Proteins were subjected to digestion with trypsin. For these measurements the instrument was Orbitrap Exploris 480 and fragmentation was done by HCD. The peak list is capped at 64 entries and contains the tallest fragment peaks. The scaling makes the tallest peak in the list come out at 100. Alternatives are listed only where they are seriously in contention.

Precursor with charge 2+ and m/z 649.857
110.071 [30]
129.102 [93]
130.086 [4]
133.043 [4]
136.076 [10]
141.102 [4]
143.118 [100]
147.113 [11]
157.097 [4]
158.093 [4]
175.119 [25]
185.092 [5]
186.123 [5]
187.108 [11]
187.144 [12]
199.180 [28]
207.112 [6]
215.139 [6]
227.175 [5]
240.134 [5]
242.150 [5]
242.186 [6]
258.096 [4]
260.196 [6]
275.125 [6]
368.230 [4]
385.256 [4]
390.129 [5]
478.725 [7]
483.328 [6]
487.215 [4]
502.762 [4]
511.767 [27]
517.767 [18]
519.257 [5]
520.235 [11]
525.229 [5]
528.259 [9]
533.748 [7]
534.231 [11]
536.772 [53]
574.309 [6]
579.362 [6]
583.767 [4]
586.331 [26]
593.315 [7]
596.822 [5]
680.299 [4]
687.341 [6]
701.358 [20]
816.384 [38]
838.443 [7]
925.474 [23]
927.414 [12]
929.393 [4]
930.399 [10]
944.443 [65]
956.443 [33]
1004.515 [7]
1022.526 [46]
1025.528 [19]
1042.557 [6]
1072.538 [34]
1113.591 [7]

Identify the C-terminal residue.
Arginine, R.

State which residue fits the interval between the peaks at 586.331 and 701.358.
They sit 115.027 apart, and that matches aspartate (D) (residue mass 115.027).

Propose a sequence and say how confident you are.
1. LIKQDDGGSPIR - 0.99

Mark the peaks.
158.09  y1-NH3
175.12  y1
199.18  a2
227.18  b2
368.23  y3-NH3
385.26  y3
483.33  b4
487.22  int(KQDD)
528.26  y10-NH3^2
536.77  y10^2
586.33  y6
593.32  y11^2
701.36  y7
816.38  y8
927.41  y9-NH3
944.44  y9
1072.54  y10

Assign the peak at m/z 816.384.
m/z 816.384 is due to y8, that is, the last 8 residues (DDGGSPIR), charge 1+.

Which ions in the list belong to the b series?
b2 and b4.